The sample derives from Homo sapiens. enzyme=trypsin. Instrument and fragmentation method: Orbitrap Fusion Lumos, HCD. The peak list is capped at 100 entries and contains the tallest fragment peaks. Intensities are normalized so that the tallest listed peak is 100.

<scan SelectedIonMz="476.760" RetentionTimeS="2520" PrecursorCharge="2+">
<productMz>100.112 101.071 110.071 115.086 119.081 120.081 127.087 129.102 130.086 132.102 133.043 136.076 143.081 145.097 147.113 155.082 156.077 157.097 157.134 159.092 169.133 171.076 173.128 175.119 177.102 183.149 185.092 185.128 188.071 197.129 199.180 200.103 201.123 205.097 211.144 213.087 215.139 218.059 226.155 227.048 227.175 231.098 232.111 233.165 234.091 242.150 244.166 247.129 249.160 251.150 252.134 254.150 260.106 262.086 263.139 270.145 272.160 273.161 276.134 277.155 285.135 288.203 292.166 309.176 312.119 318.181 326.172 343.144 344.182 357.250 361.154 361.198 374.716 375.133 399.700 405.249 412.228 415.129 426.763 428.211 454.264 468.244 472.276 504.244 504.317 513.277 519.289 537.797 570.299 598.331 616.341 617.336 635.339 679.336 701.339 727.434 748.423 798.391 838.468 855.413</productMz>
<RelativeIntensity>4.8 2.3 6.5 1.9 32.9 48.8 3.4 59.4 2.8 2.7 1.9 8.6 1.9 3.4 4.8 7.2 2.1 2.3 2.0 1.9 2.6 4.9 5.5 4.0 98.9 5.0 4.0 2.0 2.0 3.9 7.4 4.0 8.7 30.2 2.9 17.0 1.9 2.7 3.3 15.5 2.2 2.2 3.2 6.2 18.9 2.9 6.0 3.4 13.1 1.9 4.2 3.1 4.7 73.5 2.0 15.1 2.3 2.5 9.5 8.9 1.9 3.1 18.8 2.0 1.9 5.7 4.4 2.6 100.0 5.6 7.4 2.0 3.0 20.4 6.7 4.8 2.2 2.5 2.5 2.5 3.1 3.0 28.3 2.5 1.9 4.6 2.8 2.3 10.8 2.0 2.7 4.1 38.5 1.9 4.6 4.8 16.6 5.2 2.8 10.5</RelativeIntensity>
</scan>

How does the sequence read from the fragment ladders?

The neutral mass of the precursor (m/z 476.760, 2+) is 951.505 Da.

y series, reading in from the C-terminus, initial value water plus a proton (19.018):
y1 132.102: +113.084 = L/I
y2 247.129: +115.027 = D
y3 344.182: +97.053 = P
y4 472.276: +128.094 = K
y5 635.339: +163.063 = Y
y6 748.423: +113.084 = L/I
Remaining mass between the last y ion and MH+: 204.09 = possibly F + G (order not shown)

b series, read from the N-terminus, beginning at a proton (1.007):
b2 205.097: +204.090 = possibly F + G (order not shown)
b3 318.181: +113.084 = L/I

The steps fix (204.090 Da)LYKPDL, where a mass stands for residues that they leave open. Mass does not tell L from I, so L stands for either.

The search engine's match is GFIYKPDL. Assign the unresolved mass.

The gap of 204.090 is GF, calculated 204.090.
Total: 951.507 Da calculated, 951.505 Da from the precursor.

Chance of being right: 99%
Annotated peaks: 120.081 -> immonium F, 132.102 -> y1, 136.076 -> immonium Y, 177.102 -> a2, 185.092 -> internal PD-CO, 205.097 -> b2, 213.087 -> internal PD, 226.155 -> internal KP, 247.129 -> y2, 249.160 -> internal IY-CO, 277.155 -> internal IY, 292.166 -> internal YK, 318.181 -> b3, 326.172 -> y3-H2O, 344.182 -> y3, 374.716 -> y6(2+), 405.249 -> internal IYK, 454.264 -> y4-H2O, 468.244 -> precursor-NH3(2+), 472.276 -> y4, 504.244 -> internal YKPD, 617.336 -> y5-H2O, 635.339 -> y5, 748.423 -> y6